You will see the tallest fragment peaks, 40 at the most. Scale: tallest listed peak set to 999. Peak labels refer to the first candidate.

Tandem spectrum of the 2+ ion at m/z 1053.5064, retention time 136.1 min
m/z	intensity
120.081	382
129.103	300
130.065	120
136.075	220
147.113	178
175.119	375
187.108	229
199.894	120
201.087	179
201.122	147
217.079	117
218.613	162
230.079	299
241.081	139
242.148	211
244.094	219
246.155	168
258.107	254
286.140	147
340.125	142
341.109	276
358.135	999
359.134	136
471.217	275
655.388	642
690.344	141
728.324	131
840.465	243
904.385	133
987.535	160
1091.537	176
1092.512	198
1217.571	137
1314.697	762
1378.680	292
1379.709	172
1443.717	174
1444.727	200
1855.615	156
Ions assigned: 175.119 is y1, 246.155 is y2, 655.388 is y6, 840.465 is y8, 987.535 is y9, 1378.680 is y12, 230.079 is b2, 358.135 is b3, 471.217 is b4, 728.324 is b6, 1314.697 is y12-CH4SO, 340.125 is b3-H2O, 341.109 is b3-NH3, 242.148 is QL internal, 244.094 is DQ internal, 258.107 is QE internal, 120.081 is Imm-F
Potential peptides:
1. NDQLQEPM(+15.99)FFGQPVNVAR, 99%
Mods: oxidation on M8; Calculated monoisotopic mass: 2105.0000 Da; Error: -0.8 ppm; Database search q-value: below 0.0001; Measured neutral mass: 2104.998 Da; Residues the ladder does not order: N1-D2, Q5-E6, P7-F9, G11-Q12, P13-V16

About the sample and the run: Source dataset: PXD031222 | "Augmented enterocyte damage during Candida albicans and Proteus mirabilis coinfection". The study's record names Candida albicans and Proteus mirabilis HI4320. Recorded for this sample: strain: HI4320; medium: KBM cell culture medium; treatment: none (unconditioned medium); time: 5 h. For digestion, trypsin was used. For these measurements the instrument was Q Exactive HF.